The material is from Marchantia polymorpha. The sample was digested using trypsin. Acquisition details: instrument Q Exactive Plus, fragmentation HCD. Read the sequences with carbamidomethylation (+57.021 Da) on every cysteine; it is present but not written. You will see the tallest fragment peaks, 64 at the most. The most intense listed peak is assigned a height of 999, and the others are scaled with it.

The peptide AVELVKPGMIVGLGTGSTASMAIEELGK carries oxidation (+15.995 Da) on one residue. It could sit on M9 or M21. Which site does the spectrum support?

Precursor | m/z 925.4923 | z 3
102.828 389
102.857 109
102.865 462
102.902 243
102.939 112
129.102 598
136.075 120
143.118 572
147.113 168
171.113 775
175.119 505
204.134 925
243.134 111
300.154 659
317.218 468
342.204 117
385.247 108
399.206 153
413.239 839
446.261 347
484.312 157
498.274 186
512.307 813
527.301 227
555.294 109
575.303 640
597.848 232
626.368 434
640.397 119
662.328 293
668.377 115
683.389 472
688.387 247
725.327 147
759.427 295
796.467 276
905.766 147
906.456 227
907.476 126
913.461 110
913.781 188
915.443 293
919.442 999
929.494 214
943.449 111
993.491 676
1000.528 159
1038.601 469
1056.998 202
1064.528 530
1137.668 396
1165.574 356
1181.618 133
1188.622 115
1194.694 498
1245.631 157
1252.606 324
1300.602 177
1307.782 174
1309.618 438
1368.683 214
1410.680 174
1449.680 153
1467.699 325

The ions y9 at 993.491, y10 at 1064.528 and b12 at 1194.694 fit M21 and not M9. Result: site M21, AVELVKPGMIVGLGTGSTASM(+15.99)AIEELGK.

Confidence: firm, 99%
Assigned peaks: 147.113 = y1 | 204.134 = y2 | 317.218 = y3 | 446.261 = y4 | 575.303 = y5 | 688.387 = y6 | 759.427 = y7 | 906.456 = y8 | 993.491 = y9 | 1064.528 = y10 | 1165.574 = y11 | 1252.606 = y12 | 1309.618 = y13 | 1410.680 = y14 | 1467.699 = y15 | 1181.618 = y24²⁺ | 171.113 = b2 | 300.154 = b3 | 413.239 = b4 | 512.307 = b5 | 640.397 = b6 | 1038.601 = b10 | 1137.668 = b11 | 1194.694 = b12 | 597.848 = b12²⁺ | 1307.782 = b13 | 129.102 = y1-H2O | 929.494 = y9-CH4SO | 1000.528 = y10-CH4SO | 1245.631 = y13-CH4SO | 1449.680 = y15-H2O | 143.118 = a2 | 385.247 = a4 | 484.312 = a5 | 243.134 = internal EL | 342.204 = internal VEL | 399.206 = internal PGMI | 498.274 = internal PGMIV | 555.294 = internal PGMIVG